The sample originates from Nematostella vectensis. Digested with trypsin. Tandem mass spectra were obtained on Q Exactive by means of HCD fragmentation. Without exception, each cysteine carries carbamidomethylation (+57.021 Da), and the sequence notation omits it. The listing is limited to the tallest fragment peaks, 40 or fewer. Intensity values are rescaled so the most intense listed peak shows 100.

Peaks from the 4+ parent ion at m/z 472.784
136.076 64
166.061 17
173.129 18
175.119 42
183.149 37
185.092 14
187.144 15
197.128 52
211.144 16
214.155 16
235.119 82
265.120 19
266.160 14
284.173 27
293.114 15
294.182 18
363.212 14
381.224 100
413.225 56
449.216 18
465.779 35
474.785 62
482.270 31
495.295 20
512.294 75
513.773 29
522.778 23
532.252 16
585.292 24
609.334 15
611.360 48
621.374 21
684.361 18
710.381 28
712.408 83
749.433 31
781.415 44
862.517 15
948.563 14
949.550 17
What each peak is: 175.119 y(1); 413.225 y(3); 512.294 y(4); 611.360 y(5); 712.408 y(6); 482.270 b(4)-NH3; 749.433 b(7)-NH3; 862.517 b(8)-NH3; 948.563 b(9)-H2O; 949.550 b(9)-NH3; 474.785 b(9)-H2O++
Plausible peptides:
- QTLRPIGISPITVVTHR, probability 0.90
Molecular formula: C84H146N26O23; Calculated mass: 1887.1054 Da; Bonds covered: 5 of 16; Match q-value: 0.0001; Protein's organism: Nematostella vectensis; Precursor neutral mass: 1887.107 Da; Stretches of unproven order: Q1-I11, T15-H16